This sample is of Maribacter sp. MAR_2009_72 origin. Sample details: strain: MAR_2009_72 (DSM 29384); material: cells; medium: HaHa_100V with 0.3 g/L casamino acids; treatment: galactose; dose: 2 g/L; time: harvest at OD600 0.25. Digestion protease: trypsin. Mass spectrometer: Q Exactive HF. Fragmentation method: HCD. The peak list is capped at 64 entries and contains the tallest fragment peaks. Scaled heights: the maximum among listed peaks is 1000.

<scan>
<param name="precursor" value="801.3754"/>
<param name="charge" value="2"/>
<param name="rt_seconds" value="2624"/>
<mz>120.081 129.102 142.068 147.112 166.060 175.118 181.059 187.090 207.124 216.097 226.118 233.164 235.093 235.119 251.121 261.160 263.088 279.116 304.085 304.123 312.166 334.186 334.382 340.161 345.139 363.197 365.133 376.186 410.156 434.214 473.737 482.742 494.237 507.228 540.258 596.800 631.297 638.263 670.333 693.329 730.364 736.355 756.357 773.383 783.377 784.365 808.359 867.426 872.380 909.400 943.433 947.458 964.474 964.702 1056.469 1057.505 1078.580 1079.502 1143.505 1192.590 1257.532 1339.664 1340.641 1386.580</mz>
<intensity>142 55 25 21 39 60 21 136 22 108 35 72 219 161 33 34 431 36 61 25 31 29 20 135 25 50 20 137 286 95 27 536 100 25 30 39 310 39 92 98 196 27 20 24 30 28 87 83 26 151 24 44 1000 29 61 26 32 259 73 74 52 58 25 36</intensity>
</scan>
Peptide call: MMFIDPHVHMTSR (confident, 99%)
Mass error: +3.1 ppm
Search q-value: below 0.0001
Order not shown by the fragments: T11-S12
Assigned peaks: 120.081 is Imm-F, 175.118 is y1, 207.124 is internal PH-CO, 233.164 is internal FI-CO, 235.093 is a2, 235.119 is internal PH, 251.121 is internal MF-CO, 261.160 is internal FI, 263.088 is b2, 279.116 is internal MF, 334.186 is internal PHV, 363.197 is y3, 376.186 is internal FID, 410.156 is b3, 434.214 is y7(2+), 473.737 is y8-H2O(2+), 482.742 is y8(2+), 494.237 is y4, 507.228 is internal MFID, 540.258 is y9(2+), 596.800 is y10(2+), 631.297 is y5, 638.263 is b5, 670.333 is y11(2+), 730.364 is y6, 867.426 is y7, 872.380 is b7, 947.458 is y8-NH3, 964.474 is y8, 1079.502 is y9, 1192.590 is y10, 1339.664 is y11
Looks chimeric with: SQENSFTDGSSWTR, charge 2, m/z 801.34; its peaks: 216.097 is b2, 345.139 is b3, 693.329 is y6, 808.359 is y7, 909.400 is y8, 1056.469 is y9, 1143.505 is y10